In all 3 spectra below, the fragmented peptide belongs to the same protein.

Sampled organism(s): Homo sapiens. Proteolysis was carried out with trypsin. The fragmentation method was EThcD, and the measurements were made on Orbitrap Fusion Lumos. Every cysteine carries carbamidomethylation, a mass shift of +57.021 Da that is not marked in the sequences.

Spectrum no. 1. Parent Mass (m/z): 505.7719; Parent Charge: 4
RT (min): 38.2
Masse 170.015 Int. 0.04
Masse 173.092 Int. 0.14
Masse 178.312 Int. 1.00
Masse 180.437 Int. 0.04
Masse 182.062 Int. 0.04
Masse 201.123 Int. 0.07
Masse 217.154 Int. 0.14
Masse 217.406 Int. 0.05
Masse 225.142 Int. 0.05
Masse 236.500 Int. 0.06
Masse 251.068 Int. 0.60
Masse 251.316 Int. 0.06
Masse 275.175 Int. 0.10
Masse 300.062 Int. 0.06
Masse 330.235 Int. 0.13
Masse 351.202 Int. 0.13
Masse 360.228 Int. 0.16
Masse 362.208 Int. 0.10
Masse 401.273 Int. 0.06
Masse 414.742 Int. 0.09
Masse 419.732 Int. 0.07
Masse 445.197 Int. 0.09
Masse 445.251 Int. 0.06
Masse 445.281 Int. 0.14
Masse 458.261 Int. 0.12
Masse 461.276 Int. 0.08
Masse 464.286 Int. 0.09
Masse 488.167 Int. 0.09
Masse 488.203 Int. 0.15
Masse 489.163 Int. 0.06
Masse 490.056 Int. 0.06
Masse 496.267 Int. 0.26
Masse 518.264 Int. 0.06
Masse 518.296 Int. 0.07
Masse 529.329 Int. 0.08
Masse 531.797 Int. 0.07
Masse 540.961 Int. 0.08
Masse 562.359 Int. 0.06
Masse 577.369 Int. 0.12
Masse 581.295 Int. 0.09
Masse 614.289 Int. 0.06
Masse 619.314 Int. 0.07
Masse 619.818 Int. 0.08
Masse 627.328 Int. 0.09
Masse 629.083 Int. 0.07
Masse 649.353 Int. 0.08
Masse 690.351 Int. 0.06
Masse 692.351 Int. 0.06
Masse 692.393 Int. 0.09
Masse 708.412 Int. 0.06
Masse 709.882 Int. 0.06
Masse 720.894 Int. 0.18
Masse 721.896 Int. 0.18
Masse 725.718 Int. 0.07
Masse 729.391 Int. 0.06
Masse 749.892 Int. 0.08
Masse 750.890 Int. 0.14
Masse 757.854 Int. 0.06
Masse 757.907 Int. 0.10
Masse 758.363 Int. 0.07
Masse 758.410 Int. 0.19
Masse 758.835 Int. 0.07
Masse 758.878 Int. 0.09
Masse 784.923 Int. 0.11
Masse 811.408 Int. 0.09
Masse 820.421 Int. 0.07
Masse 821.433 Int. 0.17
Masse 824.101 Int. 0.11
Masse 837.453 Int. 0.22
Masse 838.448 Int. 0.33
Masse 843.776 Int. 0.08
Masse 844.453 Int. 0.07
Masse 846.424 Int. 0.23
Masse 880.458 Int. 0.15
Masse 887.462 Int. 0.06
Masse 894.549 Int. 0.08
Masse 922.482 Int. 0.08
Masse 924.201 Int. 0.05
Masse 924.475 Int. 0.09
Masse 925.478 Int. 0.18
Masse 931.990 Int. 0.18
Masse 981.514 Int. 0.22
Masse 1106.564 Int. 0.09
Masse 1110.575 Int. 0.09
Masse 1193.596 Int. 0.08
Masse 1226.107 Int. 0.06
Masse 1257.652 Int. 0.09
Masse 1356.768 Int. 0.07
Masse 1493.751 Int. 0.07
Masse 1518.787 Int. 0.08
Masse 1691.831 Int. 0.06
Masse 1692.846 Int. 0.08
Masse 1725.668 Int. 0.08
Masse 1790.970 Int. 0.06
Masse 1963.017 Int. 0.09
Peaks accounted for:
m/z 838.448: y6
m/z 419.732: y6^2
m/z 581.295: z4
m/z 1106.564: z8
m/z 1193.596: z9
m/z 1691.831: z14
m/z 846.424: z14^2
m/z 924.475: z15^2
m/z 330.235: c2
m/z 401.273: c3
m/z 529.329: c4
m/z 414.742: c7^2
m/z 458.261: c8^2
m/z 531.797: c9^2
m/z 720.894: c12^2
m/z 784.923: c13^2
m/z 931.990: c15^2
m/z 821.433: y6-NH3
m/z 1493.751: z12+H
m/z 1692.846: z14+H
First choice: RRAQLADSFHLQQFFR
Assignment confidence: 99%

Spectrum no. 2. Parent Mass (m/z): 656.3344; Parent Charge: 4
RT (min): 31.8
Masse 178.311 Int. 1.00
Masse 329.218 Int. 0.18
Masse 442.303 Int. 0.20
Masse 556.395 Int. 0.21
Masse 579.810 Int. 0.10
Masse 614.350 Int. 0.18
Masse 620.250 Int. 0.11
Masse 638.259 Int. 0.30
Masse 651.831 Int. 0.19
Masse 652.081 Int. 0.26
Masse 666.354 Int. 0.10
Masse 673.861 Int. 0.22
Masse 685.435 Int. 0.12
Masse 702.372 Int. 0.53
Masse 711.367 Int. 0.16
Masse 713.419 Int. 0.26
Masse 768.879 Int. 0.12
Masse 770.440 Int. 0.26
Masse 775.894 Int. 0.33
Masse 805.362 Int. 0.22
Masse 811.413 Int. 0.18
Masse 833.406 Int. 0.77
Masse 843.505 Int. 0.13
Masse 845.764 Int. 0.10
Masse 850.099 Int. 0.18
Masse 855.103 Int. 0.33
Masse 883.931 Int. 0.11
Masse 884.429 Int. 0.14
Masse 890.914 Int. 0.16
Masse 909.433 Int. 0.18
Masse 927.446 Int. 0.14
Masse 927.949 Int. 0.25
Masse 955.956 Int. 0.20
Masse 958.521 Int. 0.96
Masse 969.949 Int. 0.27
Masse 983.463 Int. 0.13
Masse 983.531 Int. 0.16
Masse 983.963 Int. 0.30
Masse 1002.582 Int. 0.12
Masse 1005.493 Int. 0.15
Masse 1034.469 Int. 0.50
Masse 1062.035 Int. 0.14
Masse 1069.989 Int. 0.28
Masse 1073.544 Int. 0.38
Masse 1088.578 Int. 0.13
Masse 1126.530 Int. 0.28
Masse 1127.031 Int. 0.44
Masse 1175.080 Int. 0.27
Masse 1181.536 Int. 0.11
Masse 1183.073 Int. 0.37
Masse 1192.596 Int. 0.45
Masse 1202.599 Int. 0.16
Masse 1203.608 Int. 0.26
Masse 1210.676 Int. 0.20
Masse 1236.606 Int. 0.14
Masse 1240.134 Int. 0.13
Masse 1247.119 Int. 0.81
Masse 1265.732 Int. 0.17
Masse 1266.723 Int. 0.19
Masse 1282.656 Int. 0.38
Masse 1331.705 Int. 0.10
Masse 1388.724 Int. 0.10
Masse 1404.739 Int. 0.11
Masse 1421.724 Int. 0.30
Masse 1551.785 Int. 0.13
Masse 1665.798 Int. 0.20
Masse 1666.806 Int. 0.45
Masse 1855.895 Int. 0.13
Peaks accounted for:
m/z 673.861: y12^2
m/z 702.372: y13^2
m/z 556.395: z5
m/z 685.435: z6
m/z 843.505: z8
m/z 1202.599: z11
m/z 775.894: z14^2
m/z 883.931: z16^2
m/z 927.446: z17^2
m/z 955.956: z18^2
m/z 1005.493: z19^2
m/z 1062.035: z20^2
m/z 1175.080: z22^2
m/z 614.350: c5
m/z 713.419: c6
m/z 770.440: c7
m/z 958.521: c9
m/z 1073.544: c10
m/z 1236.606: c11
m/z 1421.724: c13
m/z 711.367: c13^2
m/z 768.879: c14^2
m/z 1665.798: c15
m/z 833.406: c15^2
m/z 890.914: c16^2
m/z 969.949: c18^2
m/z 1034.469: c19^2
m/z 1069.989: c20^2
m/z 1126.530: c21^2
m/z 1088.578: z10+H
m/z 1203.608: z11+H
m/z 1331.705: z12+H
m/z 1388.724: z13+H
m/z 1551.785: z14+H
m/z 1666.806: z15+H
m/z 651.831: prec-H2O^4
m/z 652.081: prec-NH3^4
m/z 884.429: z16^2 iso1
m/z 927.949: z17^2 iso1
m/z 1127.031: c21^2 iso1
First choice: EKEPIVGSTDYGKDEDSAEALLKK
Assignment confidence: 98%

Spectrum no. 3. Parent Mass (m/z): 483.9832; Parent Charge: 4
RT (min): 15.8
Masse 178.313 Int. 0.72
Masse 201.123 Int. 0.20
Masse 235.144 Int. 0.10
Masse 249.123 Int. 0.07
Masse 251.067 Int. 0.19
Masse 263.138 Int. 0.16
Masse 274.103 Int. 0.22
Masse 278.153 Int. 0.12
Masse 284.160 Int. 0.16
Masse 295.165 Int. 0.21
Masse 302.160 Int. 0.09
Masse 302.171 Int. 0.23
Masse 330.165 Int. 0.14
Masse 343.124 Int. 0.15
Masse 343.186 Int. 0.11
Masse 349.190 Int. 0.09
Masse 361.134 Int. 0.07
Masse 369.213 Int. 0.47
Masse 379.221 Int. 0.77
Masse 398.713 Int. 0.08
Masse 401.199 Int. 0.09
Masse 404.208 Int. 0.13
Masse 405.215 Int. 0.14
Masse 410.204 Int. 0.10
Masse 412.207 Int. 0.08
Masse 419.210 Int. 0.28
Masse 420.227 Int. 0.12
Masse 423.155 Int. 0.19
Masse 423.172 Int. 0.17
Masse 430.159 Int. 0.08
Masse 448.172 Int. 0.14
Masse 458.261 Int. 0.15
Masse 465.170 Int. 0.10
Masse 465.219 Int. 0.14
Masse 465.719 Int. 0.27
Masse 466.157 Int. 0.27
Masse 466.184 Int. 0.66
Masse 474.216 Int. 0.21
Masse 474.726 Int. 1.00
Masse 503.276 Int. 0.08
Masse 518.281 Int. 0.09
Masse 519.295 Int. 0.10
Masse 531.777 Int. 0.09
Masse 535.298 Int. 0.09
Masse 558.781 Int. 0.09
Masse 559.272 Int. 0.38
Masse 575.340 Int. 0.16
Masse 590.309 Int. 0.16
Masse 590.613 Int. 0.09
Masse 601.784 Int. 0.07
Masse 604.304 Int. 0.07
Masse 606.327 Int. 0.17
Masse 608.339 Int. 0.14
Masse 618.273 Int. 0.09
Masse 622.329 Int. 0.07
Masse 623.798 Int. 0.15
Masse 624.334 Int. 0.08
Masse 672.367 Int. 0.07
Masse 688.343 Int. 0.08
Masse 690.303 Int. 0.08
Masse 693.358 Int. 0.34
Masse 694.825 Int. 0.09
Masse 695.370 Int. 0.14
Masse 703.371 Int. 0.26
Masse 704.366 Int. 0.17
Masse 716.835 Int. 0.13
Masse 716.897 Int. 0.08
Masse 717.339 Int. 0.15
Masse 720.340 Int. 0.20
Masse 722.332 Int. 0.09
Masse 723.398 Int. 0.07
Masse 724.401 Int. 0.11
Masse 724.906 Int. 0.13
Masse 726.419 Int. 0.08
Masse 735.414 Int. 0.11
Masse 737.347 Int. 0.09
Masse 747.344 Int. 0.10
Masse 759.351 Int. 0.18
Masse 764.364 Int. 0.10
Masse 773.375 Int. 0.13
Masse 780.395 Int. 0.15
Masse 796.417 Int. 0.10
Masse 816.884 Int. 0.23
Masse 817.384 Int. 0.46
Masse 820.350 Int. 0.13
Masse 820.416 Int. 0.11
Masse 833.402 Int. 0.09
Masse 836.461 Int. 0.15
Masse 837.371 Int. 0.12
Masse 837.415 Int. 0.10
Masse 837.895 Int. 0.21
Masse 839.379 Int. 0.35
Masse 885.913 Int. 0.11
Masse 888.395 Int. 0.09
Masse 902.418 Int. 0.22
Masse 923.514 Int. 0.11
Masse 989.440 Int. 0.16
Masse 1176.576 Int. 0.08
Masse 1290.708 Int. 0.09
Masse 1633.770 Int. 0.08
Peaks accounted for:
m/z 518.281: y4
m/z 704.366: y5
m/z 833.402: y6
m/z 531.777: y8^2
m/z 688.343: z5
m/z 817.384: z6
m/z 816.884: z13^2
m/z 590.613: z14^3
m/z 302.160: c2
m/z 458.261: c3
m/z 759.351: c6
m/z 888.395: c7
m/z 989.440: c8
m/z 559.272: c9^2
m/z 623.798: c10^2
m/z 716.835: c11^2
m/z 773.375: c12^2
m/z 837.895: c13^2
m/z 902.418: c14^2
m/z 1176.576: z9+H
m/z 1633.770: z13+H
m/z 717.339: c11^2 iso1
First choice: FHRDADETKEWIEEK
Assignment confidence: 99%

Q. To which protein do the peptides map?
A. Spectrin alpha chain, non-erythrocytic 1 (SPTAN1, Q13813).